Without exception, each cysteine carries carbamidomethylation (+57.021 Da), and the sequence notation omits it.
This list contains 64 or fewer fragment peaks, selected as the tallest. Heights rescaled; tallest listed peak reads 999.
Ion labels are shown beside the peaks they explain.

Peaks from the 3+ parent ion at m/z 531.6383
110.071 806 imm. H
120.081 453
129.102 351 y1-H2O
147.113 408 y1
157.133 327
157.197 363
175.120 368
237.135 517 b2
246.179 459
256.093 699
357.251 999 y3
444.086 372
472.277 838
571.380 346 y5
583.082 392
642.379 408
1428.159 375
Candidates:
- HVVSVNGDTITLPLK, probable
PTMs: none
Mass error: -0.2 ppm
Intensity explained: 40%
Cleavages seen: 4 of 14
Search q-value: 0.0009
Protein: Sensory transduction protein RegX3 (regX3, P9WGL9)
Residues: 143-157
Protein's organism: Mycobacterium tuberculosis
Order not fixed by the main ion series: H1-V2, V3-I10, T11-L12, P13-L14

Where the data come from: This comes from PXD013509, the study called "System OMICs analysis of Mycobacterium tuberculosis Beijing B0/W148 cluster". The sample was obtained from Mycobacterium tuberculosis. Experimental condition: material: cells; medium: Middlebrook 7H9 with OADC; extract: whole-cell lysate, in-gel trypsin digest. The sample was digested using trypsin. Analysis was carried out on Q Exactive.